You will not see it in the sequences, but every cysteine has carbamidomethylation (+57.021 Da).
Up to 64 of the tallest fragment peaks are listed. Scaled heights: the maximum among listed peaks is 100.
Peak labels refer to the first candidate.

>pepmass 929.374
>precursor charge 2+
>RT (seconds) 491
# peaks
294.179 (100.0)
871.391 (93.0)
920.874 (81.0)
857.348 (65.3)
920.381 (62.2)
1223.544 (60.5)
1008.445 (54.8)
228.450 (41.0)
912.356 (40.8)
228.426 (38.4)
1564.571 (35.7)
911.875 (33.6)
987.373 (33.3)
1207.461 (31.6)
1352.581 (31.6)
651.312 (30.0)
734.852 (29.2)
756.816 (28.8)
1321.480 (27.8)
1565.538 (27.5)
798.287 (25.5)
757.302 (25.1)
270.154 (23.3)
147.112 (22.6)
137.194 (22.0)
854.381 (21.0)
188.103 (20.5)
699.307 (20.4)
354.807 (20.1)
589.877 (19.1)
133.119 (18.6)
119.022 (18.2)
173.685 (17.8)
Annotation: 147.112 [y1+] | 294.179 [y2+] | 651.312 [y5+] | 871.391 [y7+] | 1008.445 [y8+] | 1223.544 [y11+] | 1352.581 [y12+] | 756.816 [y13++] | 857.348 [y15++] | 987.373 [b10+] | 1207.461 [b12+] | 1321.480 [b13+] | 1564.571 [b15+] | 920.381 [prec-H2O++] | 920.874 [prec-NH3++]
Sequences that fit:
- GSSNCEGGTHGYNNEFK (99%)
Bonds covered: 10 of 16
Source protein: Ectonucleotide pyrophosphatase/phosphodiesterase family member 3 (Enpp3, P97675)
Location: 474-490
Species: Rattus norvegicus
Measured neutral mass: 1856.733 Da
Stretches of unproven order: G1-S2, S3-N4, G7-T9, G11-Y12, N14-E15

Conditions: The sample originates from Rattus norvegicus. Decellularized scaffolds trypsin-digested; peptides separated on EASY-nLC 1000 nano-UHPLC, NSI ionization, analysed label-free (4D) on Orbitrap Exploris 480. Sample conditions: material: decellularized polycaprolactone fiber reinforced biotube. The digestion used trypsin. Method used for fragmentation: HCD.